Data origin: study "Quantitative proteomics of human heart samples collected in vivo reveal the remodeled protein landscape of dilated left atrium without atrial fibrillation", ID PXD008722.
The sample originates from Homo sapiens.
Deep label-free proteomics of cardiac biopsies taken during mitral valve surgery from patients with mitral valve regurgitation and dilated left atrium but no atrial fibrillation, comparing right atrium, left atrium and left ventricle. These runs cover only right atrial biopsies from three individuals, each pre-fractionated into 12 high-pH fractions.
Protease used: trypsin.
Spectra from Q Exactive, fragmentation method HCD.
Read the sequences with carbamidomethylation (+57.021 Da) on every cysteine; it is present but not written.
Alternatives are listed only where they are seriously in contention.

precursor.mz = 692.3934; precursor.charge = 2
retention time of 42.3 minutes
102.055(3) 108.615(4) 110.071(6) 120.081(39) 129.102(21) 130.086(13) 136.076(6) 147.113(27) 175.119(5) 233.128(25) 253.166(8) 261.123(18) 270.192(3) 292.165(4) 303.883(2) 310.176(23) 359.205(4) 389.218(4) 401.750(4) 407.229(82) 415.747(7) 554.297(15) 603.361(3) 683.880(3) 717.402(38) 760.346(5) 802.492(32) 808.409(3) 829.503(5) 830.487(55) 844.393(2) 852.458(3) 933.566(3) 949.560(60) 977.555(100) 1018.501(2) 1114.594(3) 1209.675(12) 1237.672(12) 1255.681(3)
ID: LRYVANIFPYK [favoured] / LRYVANLFPYK [outside chance]
The sequence fits with Ile and with Leu.
Precursor neutral mass: 1382.772 Da
Fragment matches for the first candidate: 147.113 (y1 +K), 310.176 (y2 +Y), 407.229 (y3 +P), 554.297 (y4 +F), 852.458 (y7 +ANI), 1114.594 (y9 +YV), 270.192 (b2 +LR), 603.361 (b5 +YVA), 717.402 (b6 +N), 359.205 (b6^2), 830.487 (b7 +I), 415.747 (b7^2), 977.555 (b8 +F), 1237.672 (b10 +PY), 129.102 (y1-H2O), 130.086 (y1-NH3), 292.165 (y2-H2O), 389.218 (y3-H2O), 253.166 (b2-NH3), 802.492 (a7), 949.560 (a8), 1209.675 (a10), 683.880 (precursor-NH3^2), 233.128 (int(PY-CO)), 261.123 (int(PY)), 120.081 (imm F), 136.076 (imm Y)